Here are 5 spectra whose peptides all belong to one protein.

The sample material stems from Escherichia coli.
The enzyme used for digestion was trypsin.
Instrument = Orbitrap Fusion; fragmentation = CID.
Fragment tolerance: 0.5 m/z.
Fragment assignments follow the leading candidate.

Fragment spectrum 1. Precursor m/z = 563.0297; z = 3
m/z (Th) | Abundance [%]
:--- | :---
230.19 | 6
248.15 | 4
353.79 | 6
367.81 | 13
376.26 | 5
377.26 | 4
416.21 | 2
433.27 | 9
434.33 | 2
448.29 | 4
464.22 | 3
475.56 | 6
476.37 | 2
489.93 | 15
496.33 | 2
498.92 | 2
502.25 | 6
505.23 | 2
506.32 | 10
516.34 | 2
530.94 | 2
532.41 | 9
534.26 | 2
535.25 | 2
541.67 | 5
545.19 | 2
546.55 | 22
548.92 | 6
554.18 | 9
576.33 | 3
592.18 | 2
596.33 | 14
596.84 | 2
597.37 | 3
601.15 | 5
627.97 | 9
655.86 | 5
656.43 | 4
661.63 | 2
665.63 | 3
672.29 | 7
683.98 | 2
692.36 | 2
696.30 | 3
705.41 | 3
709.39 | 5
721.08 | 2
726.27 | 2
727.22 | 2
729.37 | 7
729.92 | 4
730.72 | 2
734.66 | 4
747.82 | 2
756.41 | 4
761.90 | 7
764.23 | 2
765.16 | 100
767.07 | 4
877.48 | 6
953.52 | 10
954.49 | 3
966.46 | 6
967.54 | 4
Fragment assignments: 367.81 = b2 2+ | 376.26 = y1 | 433.27 = y2 | 434.33 = y2 iso1 | 489.93 = b4 2+ | 546.55 = b5 2+ | 596.33 = y3 | 627.97 = b6 2+ | 655.86 = y7 2+ | 709.39 = y4 | 953.52 = y6 | 954.49 = y6 iso1
First choice: [+229.1629]-FK[+229.1629]PFIYGK[+229.1629] - secure, 99%

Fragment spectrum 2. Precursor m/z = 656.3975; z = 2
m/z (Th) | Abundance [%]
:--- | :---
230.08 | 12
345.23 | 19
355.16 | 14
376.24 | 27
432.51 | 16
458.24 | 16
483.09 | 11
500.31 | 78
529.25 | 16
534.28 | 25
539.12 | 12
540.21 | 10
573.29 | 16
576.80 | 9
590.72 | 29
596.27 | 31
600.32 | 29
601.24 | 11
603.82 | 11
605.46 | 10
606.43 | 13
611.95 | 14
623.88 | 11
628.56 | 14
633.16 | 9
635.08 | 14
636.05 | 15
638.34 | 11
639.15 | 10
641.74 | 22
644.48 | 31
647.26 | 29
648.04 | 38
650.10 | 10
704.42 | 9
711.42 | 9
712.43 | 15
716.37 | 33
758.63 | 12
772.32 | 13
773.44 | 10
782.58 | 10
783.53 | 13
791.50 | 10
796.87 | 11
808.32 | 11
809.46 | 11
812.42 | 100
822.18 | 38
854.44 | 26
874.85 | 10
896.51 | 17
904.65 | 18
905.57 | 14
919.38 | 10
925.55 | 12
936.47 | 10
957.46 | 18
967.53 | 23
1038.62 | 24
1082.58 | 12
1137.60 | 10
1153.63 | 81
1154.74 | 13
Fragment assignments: 345.23 = b1 | 458.24 = b2 | 500.31 = y4 | 529.25 = b3 | 600.32 = b4 | 601.24 = b4 iso1 | 647.26 = precursor-H2O 2+ | 712.43 = y6 | 783.53 = y7 | 812.42 = b6 | 854.44 = y8 | 925.55 = b7 | 967.53 = y9 | 1038.62 = b8 | 1137.60 = b9
First choice: [+229.1629]-DLAAPDIIVR - secure, 99%

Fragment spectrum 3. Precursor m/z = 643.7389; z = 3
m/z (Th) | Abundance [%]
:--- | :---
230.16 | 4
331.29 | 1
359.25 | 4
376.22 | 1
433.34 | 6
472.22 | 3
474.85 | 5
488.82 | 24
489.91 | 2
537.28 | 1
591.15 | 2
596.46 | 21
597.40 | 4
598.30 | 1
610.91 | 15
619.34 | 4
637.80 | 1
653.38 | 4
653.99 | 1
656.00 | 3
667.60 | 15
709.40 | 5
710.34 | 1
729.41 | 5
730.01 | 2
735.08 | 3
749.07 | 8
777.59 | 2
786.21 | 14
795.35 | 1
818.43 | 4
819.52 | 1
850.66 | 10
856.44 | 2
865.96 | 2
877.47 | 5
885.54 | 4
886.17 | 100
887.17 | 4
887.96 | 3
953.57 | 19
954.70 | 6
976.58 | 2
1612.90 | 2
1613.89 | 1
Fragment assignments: 359.25 = b1 | 433.34 = y2 | 472.22 = b2 | 488.82 = b4 2+ | 596.46 = y3 | 597.40 = y3 iso1 | 610.91 = b6 2+ | 619.34 = b3 | 656.00 = y7 2+ | 667.60 = b7 2+ | 709.40 = y4 | 710.34 = y4 iso1 | 729.41 = y8 2+ | 749.07 = b8 2+ | 786.21 = y9 2+ | 856.44 = y5 | 953.57 = y6 | 954.70 = y6 iso1 | 976.58 = b4
First choice: [+229.1629]-ELFK[+229.1629]PFIYGK[+229.1629] - secure, 99%

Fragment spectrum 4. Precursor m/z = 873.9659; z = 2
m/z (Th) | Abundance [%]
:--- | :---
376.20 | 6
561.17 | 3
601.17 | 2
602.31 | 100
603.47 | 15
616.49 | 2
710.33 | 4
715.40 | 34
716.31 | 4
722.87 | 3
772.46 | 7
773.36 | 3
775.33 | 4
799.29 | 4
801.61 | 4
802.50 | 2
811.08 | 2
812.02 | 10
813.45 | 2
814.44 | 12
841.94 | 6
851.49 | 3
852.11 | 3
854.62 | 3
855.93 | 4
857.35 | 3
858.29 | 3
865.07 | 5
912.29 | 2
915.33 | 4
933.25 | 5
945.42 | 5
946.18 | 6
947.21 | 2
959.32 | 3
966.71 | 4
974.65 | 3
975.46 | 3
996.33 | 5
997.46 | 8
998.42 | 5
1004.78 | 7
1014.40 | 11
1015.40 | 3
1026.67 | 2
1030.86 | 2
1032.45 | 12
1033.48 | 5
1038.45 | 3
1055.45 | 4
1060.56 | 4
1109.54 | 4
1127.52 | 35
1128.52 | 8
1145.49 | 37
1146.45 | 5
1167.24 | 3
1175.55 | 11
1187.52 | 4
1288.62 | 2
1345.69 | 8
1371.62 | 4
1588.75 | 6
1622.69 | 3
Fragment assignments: 376.20 = y1 | 602.31 = y3 | 603.47 = y3 iso1 | 715.40 = y4 | 716.31 = y4 iso1 | 722.87 = y11 2+ | 814.44 = y5 | 865.07 = precursor-H2O 2+ | 915.33 = b10-H2O | 933.25 = b10 | 945.42 = y6 | 1014.40 = b11-H2O | 1015.40 = b11-H2O iso1 | 1032.45 = b11 | 1033.48 = b11 iso1 | 1060.56 = y7 | 1127.52 = b12-H2O | 1128.52 = b12-H2O iso1 | 1145.49 = b12 | 1146.45 = b12 iso1 | 1175.55 = y8 | 1288.62 = y9 | 1345.69 = y10 | 1371.62 = b14
First choice: SGASVGIDDMVIPEK[+229.1629] - secure, 99%

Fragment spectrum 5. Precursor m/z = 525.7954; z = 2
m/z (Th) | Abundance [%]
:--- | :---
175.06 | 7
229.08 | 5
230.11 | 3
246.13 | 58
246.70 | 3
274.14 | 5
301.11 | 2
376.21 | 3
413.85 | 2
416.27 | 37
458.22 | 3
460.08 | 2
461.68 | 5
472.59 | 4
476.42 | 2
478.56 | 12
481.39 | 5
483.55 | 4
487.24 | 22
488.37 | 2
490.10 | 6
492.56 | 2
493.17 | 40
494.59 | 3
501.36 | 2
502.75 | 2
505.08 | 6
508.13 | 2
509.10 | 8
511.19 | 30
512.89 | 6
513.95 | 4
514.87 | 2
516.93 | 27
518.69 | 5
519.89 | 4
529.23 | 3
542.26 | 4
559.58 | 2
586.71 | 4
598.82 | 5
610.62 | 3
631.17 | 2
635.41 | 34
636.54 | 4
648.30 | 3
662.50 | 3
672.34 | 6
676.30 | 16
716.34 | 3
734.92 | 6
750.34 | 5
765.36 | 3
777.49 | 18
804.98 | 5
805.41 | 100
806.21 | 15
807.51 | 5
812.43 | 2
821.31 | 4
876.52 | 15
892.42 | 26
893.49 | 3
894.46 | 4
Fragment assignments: 175.06 = y1 | 229.08 = y2-NH3 | 246.13 = y2 | 301.11 = b1 | 416.27 = b2 | 501.36 = a3 | 511.19 = b3-H2O | 516.93 = precursor-H2O 2+ | 529.23 = b3 | 635.41 = y5 | 636.54 = y5 iso1 | 676.30 = b4 | 750.34 = y6 | 777.49 = a5 | 805.41 = b5 | 806.21 = b5 iso1 | 876.52 = b6
First choice: [+229.1629]-ADLFEAR - secure, 98%

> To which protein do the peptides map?
DNA-directed RNA polymerase subunit beta' (rpoC, P0A8T8).

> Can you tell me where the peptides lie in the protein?
DLAAPDIIVR (284-293), ELFKPFIYGK (375-384), FKPFIYGK (377-384), SGASVGIDDMVIPEK (635-649), ADLFEAR (1142-1148).

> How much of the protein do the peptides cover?
Together they cover 42 out of 1407 residues (3%).